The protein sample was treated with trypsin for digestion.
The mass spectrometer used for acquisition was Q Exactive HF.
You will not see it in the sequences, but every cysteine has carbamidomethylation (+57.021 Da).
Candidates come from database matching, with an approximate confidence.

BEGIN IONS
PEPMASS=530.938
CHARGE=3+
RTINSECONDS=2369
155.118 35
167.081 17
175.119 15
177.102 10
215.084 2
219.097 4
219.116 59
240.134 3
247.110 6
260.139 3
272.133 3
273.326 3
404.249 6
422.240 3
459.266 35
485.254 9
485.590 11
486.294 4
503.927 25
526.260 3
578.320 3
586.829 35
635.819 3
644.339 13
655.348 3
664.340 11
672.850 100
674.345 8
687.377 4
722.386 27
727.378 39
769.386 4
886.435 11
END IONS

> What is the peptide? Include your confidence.
M(+15.99)VGDSNKRLDAVNR
Match confidence: 99%

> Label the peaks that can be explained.
175.119,y1
459.266,y4
687.377,y6
422.240,y7 2+
486.294,y8 2+
586.829,y10 2+
644.339,y11 2+
672.850,y12 2+
722.386,y13 2+
247.110,b2
272.133,y2-NH3
664.340,y12-NH3 2+
240.134,b3-CH4SO
219.116,a2

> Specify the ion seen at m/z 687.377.
The ion at m/z 687.377 is y6, corresponding to the last 6 residues (LDAVNR), charge 1+.